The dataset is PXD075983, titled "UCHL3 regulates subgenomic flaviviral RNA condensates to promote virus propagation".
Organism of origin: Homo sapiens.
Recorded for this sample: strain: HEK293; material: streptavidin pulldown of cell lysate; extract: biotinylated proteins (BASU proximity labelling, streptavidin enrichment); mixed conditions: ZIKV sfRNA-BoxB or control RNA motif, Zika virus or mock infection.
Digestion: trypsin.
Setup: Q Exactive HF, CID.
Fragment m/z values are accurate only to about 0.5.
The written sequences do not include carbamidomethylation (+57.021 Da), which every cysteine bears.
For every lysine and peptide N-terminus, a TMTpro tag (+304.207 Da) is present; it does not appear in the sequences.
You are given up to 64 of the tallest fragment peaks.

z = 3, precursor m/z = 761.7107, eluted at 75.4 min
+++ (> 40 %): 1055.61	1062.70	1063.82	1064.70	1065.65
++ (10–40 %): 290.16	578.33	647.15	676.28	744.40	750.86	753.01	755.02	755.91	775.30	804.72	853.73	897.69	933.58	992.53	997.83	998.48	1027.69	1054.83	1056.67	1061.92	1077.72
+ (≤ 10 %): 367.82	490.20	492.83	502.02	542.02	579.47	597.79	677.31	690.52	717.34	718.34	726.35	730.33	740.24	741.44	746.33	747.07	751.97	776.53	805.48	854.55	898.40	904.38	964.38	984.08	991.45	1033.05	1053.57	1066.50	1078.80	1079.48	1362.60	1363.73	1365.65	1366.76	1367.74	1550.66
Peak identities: 290.16 (y2+ +DR), 490.20 (y4+ +AE), 676.28 (y5+ +W), 775.30 (y6+ +V), 904.38 (y7+ +E), 991.45 (y8+ +S), 1365.65 (y12+), 853.73 (y15++ +RPS), 578.33 (b3+ +GSE), 367.82 (b4++ +R), 647.15 (b10++), 690.52 (b11++ +S), 755.02 (b12++ +E), 804.72 (b13++ +V), 897.69 (b14++ +W), 997.83 (b16++ +AE), 1054.83 (b17++ +D), 717.34 (b4-NH3+), 1362.60 (b11-NH3+), 755.91 (prec-H2O+++), 579.47 (b3+ iso1), 1363.73 (b11-NH3+ iso1), 1366.76 (y12+ iso1)
Suggested sequence: GSERPSTSSVSEVWAEDR
Match confidence: 99%
PTMs: only the fixed ones
Molecular formula: C89[13C]7H152N26[15N]2O36
Precursor mass error: +0.1 ppm
Explained intensity: 31%
Bond coverage: 10 of 17
Residues whose order the peaks leave open: G1-E3, P5-S6, T7-V10, A15-E16